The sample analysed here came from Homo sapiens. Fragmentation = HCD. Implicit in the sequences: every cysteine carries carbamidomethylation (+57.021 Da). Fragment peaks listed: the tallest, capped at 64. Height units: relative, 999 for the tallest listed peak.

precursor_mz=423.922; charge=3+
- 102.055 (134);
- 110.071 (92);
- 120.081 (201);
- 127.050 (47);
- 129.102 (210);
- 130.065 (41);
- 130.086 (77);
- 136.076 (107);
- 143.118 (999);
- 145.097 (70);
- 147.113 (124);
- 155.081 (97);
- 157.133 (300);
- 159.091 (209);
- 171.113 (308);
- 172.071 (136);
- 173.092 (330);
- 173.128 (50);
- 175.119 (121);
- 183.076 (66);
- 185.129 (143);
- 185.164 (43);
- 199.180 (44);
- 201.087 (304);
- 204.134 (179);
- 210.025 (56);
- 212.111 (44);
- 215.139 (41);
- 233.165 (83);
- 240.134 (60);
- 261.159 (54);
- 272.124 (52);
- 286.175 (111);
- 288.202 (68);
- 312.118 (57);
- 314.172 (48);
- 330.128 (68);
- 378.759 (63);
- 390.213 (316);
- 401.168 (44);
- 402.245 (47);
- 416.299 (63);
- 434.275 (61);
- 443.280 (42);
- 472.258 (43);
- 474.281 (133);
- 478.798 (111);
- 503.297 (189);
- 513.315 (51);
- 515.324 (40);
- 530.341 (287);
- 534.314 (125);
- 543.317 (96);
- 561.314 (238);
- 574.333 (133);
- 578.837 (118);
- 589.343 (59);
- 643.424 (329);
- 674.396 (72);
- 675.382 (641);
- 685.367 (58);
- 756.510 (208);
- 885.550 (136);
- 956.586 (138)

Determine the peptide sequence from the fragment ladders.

The neutral mass of the precursor (m/z 423.922, 3+) is 1268.744 Da.

y ions in order from the C-terminus, measured from water plus a proton (19.018):
y1 147.113: +128.095 = K
y3 416.299: +269.186 = a gap that fits L/I + R (order open)
y4 530.341: +114.042 = N
y5 643.424: +113.083 = L/I
y6 756.510: +113.086 = L/I
y7 885.550: +129.040 = E
y8 956.586: +71.036 = A
Difference between MH+ and the last y ion: 313.17 = an open gap

b series, N-terminal end first, starting from the mass of a proton (1.007):
b2 185.129: +184.122 = a gap that fits A + L/I (order open)
b3 314.172: +129.043 = E

Partial sequence: [184.122]EAELLN[269.186]K. I and L are not distinguished.

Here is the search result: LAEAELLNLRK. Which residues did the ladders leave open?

184.122: LA, 184.121 by calculation
269.186: LR, 269.185 by calculation
The whole peptide comes to 1268.745 Da, against 1268.744 measured.

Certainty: 99%
Interpreted peaks:
- 147.113: y1
- 416.299: y3
- 530.341: y4
- 643.424: y5
- 756.510: y6
- 378.759: y6 2+
- 885.550: y7
- 443.280: y7 2+
- 956.586: y8
- 478.798: y8 2+
- 543.317: y9 2+
- 578.837: y10 2+
- 185.129: b2
- 314.172: b3
- 129.102: y1-H2O
- 130.086: y1-NH3
- 513.315: y4-NH3
- 434.275: y7-H2O 2+
- 534.314: y9-H2O 2+
- 157.133: a2
- 286.175: a3
- 272.124: internal-AEA
- 312.118: internal-EAE-H2O
- 330.128: internal-EAE
- 401.168: internal-AEAE
- 102.055: imm(E)